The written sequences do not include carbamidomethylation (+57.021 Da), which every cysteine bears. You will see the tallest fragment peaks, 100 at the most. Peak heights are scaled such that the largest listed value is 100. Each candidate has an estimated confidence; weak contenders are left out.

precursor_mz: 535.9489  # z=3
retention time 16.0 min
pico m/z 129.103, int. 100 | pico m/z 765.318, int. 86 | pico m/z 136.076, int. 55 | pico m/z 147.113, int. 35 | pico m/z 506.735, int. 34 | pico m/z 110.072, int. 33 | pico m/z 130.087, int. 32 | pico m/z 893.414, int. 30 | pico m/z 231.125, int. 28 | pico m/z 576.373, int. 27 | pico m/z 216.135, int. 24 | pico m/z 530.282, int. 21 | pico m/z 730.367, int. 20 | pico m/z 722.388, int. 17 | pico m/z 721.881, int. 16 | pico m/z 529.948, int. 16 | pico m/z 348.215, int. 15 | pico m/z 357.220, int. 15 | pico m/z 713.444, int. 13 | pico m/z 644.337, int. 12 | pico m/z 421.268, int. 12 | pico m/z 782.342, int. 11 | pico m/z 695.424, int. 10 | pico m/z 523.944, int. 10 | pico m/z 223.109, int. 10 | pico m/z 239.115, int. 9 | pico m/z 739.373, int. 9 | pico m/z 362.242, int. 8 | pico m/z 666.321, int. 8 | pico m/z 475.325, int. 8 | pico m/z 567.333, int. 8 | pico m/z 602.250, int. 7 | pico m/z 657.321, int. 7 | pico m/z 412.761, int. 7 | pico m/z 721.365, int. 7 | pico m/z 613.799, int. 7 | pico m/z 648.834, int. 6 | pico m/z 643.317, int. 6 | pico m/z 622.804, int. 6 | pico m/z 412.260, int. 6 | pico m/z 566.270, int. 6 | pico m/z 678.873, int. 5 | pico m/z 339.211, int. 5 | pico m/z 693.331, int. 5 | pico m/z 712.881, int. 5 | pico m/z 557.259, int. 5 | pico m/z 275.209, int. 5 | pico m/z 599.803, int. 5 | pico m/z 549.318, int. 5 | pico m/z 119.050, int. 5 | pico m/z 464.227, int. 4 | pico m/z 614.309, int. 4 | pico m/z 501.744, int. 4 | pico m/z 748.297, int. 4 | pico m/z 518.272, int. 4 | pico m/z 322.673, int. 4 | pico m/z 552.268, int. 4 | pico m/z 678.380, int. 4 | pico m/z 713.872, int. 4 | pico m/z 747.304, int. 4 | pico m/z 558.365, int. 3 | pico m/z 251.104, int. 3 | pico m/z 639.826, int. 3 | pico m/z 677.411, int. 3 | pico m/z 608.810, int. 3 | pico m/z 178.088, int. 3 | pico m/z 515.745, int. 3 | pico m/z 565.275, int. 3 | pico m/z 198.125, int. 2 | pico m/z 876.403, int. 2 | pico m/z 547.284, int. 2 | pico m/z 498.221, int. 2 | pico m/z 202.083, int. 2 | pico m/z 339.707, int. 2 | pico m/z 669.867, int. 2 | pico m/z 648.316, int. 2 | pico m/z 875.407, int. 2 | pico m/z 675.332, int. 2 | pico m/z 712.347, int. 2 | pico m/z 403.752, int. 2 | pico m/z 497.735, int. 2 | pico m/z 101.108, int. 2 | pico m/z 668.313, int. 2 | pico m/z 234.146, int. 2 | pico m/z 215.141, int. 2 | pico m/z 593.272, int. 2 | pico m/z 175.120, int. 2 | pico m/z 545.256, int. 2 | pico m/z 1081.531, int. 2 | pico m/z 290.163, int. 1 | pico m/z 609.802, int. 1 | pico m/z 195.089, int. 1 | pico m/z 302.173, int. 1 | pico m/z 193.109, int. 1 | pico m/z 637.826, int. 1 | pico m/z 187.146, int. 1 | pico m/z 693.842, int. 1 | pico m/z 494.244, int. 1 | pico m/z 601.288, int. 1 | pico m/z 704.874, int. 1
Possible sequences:
  YSGREGDKHTLSKK | high, 90%
Mods: none
Precursor mass error: -1.4 ppm
Backbone bonds with an ion: 11 of 13
Species: Homo sapiens
Marked peaks: 101.108 (immonium K), 110.072 (immonium H), 129.103 (y(1)-18), 130.087 (y(1)-17), 136.076 (immonium Y), 147.113 (y(1)), 187.146 (int TL-28), 198.125 (int SK-18), 215.141 (int TL), 216.135 (int SK), 223.109 (a(2)), 239.115 (int HT), 251.104 (b(2)), 275.209 (y(2)), 302.173 (int TLS), 348.215 (y(6)-18^2), 357.220 (y(6)^2), 362.242 (y(3)), 412.260 (y(7)-18^2), 412.761 (y(7)-17^2), 421.268 (y(7)^2), 464.227 (b(4)), 475.325 (y(4)), 506.735 (b(9)-18^2), 515.745 (b(9)^2), 529.948 (p-18^3), 530.282 (p-17^3), 557.259 (b(10)-18^2), 558.365 (y(5)-18), 565.275 (a(5)), 566.270 (b(10)^2), 576.373 (y(5)), 593.272 (b(5)), 613.799 (b(11)-18^2), 622.804 (b(11)^2), 657.321 (b(12)-18^2), 666.321 (b(12)^2), 669.867 (y(12)-17^2), 678.380 (y(12)^2), 695.424 (y(6)-18), 712.881 (y(13)-18^2), 713.444 (y(6)), 721.365 (b(13)-18^2), 721.881 (y(13)^2), 722.388 (y(13)^2 M+1), 730.367 (b(13)^2), 747.304 (b(7)-18), 748.297 (b(7)-17), 765.318 (b(7)), 875.407 (b(8)-18), 876.403 (b(8)-18 M+1), 893.414 (b(8))

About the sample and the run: The sample was taken from Homo sapiens. Sample details: material: cell line; strain: OVCA433. The proteins underwent trypsin digestion. For these spectra the fragmentation method was HCD.